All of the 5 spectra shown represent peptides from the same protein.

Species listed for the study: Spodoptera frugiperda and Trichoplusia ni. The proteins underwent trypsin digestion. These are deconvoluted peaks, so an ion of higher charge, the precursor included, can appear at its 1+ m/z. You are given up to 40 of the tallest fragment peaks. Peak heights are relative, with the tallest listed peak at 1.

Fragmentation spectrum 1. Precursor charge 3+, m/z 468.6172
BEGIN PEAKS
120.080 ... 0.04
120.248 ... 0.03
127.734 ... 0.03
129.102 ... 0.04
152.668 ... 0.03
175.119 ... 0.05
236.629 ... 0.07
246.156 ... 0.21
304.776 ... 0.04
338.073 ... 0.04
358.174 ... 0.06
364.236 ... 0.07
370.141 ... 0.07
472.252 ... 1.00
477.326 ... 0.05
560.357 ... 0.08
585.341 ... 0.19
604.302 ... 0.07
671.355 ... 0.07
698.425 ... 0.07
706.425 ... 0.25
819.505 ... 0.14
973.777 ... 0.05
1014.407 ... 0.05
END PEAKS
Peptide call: HLLLTQLLPEAR
P(correct): 0.99
Fragment assignments:
mz,ion
175.12,y1+
236.63,y4++
246.16,y2+
358.17,y3-NH3+
364.24,b3+
472.25,y4+
477.33,b4+
560.36,b5-H2O+
585.34,y5+
698.43,y6+
706.43,b6+
819.51,b7+

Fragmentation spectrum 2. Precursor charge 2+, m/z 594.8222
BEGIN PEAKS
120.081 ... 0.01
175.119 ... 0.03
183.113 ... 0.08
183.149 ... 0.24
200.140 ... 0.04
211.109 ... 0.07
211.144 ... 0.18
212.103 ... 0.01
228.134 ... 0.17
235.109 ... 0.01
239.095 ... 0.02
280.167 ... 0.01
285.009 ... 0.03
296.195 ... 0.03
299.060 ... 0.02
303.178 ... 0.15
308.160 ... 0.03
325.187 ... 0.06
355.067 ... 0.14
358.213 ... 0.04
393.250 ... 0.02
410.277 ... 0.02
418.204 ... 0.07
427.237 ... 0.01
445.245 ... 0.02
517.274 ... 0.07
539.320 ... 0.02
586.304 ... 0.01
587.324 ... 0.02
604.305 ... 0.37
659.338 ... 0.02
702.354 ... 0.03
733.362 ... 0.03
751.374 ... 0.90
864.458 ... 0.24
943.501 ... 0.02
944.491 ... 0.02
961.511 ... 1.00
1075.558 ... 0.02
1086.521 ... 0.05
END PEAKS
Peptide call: LNPLFSVDAGR
P(correct): 0.99
Fragment assignments:
mz,ion
120.08,imm(F)
175.12,y1+
183.15,int(PL-CO)
200.14,a2+
211.11,b2-NH3+
211.14,int(PL)
212.10,int(NP)
228.13,b2+
235.11,int(FS)
303.18,y3+
308.16,b3-NH3+
325.19,b3+
358.21,int(PLF)
418.20,y4+
445.25,int(PLFS)
517.27,y5+
586.30,prec-NH3++
604.31,y6+
659.34,int(PLFSVD)
733.36,y7-H2O+
751.37,y7+
864.46,y8+
943.50,y9-H2O+
944.49,y9-NH3+
961.51,y9+
1075.56,y10+

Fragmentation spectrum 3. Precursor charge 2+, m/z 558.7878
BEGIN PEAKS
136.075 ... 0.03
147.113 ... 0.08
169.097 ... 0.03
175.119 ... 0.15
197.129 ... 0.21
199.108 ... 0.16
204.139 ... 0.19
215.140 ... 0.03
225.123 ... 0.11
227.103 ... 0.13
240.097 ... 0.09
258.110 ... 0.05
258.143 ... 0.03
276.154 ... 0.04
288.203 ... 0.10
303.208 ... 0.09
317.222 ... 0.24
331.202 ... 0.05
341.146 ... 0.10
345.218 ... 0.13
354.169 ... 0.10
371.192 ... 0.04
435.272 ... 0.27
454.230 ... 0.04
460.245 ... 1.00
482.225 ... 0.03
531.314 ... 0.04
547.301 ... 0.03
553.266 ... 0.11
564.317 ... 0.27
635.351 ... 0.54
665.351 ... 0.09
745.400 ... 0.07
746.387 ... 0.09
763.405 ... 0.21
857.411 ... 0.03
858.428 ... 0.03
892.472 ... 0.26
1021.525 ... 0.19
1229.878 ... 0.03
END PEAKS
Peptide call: [Gln->pyro-Glu]-QIEQAEFIR
P(correct): 0.99
Fragment assignments:
mz,ion
175.12,y1+
197.13,a2+
225.12,b2+
240.10,int(EQ-H2O)
258.11,int(EQ)
288.20,y2+
354.17,b3+
371.19,int(IEQ)
435.27,y3+
454.23,a4+
482.23,b4+
553.27,b5+
564.32,y4+
635.35,y5+
745.40,y6-H2O+
746.39,y6-NH3+
763.41,y6+

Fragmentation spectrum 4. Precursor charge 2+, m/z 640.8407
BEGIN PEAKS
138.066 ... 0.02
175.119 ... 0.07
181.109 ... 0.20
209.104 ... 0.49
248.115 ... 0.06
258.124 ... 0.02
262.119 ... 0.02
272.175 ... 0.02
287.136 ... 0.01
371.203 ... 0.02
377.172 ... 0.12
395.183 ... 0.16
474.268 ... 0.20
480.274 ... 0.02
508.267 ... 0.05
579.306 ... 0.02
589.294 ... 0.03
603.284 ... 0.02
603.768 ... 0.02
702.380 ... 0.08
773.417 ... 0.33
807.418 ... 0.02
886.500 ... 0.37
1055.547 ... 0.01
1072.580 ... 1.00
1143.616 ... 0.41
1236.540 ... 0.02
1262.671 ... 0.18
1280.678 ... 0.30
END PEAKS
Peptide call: HAWIALDAVER
P(correct): 0.99
Fragment assignments:
mz,ion
175.12,y1+
181.11,a2+
209.10,b2+
258.12,int(AW)
287.14,y2-NH3+
377.17,b3-H2O+
395.18,b3+
474.27,y4+
480.27,a4+
508.27,b4+
579.31,b5+
589.29,y5+
702.38,y6+
773.42,y7+
807.42,b7+
886.50,y8+
1055.55,y9-NH3+
1072.58,y9+
1143.62,y10+
1280.68,prec+

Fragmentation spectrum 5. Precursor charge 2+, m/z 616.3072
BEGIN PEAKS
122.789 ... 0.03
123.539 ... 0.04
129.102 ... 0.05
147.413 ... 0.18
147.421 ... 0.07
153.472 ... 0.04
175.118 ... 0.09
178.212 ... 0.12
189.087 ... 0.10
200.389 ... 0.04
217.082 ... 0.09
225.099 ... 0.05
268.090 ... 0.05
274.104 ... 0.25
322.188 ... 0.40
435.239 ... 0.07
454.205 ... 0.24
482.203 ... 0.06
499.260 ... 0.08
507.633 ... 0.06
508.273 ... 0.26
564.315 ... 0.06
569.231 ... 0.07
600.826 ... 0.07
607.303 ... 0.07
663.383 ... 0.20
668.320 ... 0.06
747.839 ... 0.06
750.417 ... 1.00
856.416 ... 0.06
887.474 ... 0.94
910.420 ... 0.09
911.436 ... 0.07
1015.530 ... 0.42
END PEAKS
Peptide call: SEGAHSVLEFR
P(correct): 0.99
Fragment assignments:
mz,ion
175.12,y1+
189.09,a2+
217.08,b2+
225.10,int(HS)
274.10,b3+
322.19,y2+
435.24,y7-H2O++
454.21,a5+
482.20,b5+
499.26,y9-H2O++
508.27,y9++
564.32,y4+
569.23,b6+
607.30,prec-H2O++
663.38,y5+
750.42,y6+
887.47,y7+
910.42,b9+
1015.53,y9+

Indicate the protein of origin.
Glycogen debranching enzyme (LOC113495376, A0A7E5VNL0, Trichoplusia ni).